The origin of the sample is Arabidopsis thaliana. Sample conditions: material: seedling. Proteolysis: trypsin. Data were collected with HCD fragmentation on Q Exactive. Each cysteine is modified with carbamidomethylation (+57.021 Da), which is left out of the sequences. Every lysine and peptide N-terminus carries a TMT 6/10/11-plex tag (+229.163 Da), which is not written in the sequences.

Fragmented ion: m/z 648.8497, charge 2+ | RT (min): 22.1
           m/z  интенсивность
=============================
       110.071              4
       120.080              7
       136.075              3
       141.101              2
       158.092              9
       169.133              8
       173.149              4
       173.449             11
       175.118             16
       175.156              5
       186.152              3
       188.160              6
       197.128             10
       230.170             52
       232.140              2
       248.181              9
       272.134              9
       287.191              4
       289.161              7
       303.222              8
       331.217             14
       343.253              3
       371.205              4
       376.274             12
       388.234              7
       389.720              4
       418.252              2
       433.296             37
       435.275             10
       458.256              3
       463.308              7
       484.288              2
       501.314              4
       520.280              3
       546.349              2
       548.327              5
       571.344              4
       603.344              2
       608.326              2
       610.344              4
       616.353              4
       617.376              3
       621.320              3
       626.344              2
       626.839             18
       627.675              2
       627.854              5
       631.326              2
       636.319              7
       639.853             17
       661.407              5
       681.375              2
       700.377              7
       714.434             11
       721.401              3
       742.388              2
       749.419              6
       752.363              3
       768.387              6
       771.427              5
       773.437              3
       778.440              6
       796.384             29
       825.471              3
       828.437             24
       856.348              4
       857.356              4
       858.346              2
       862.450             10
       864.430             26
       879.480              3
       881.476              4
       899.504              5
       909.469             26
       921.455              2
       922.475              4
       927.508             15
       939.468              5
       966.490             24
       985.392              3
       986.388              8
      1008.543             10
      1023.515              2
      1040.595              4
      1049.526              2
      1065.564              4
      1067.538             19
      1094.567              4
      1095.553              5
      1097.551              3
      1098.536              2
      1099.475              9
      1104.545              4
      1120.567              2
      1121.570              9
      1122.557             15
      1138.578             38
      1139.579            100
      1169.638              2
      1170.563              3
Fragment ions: 120.080: imm. F; 158.092: y1-NH3; 175.118: y1; 230.170: intact tag; 232.140: y2; 272.134: y3-NH3; 289.161: y3; 303.222: a1; 331.217: b1; 371.205: y4-NH3; 388.234: b2; 484.288: y5-NH3; 501.314: y5; 520.280: a3; 768.387: a5; 796.384: b5; 881.476: a6; 909.469: b6; 966.490: y9; 1008.543: b7; 1065.564: b8
Best match: TGCTFLVGGR (99%)
Mods: only the fixed ones; Chemical formula: C53[13C]4H94N15[15N]O16S; Error: -0.8 ppm; Matched intensity: 28%; Cleavages seen: 7 of 9; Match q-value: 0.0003; Precursor neutral mass: 1295.685 Da